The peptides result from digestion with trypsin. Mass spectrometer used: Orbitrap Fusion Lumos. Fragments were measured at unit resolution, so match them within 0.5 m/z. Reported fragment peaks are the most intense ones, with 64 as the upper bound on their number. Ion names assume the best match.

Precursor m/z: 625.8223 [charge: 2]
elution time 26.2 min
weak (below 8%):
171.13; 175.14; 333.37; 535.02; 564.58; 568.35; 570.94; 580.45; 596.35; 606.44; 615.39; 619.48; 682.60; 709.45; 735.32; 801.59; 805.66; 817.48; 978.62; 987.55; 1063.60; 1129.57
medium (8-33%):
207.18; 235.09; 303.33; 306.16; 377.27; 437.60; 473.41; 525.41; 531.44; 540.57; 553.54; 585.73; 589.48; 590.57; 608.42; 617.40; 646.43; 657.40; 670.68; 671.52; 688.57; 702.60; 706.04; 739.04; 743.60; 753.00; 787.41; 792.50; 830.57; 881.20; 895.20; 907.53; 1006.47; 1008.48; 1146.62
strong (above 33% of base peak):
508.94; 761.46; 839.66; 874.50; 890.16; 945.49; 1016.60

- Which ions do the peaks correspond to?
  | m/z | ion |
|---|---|
| 1016.60 | y9+ |
| 761.46 | y6+ |
| 874.50 | y7+ |
| 945.49 | y8+ |
| 508.94 | y9++ |
| 306.16 | b3+ |
| 473.41 | y8++ |
| 207.18 | a2+ |
| 590.57 | y10++ |
| 646.43 | y5+ |
| 235.09 | b2+ |
| 531.44 | y4+ |
| 377.27 | b4+ |
| 303.33 | y2+ |
| 175.14 | y1+ |

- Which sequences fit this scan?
  AYAALDDVEKR
Probability correct: 99%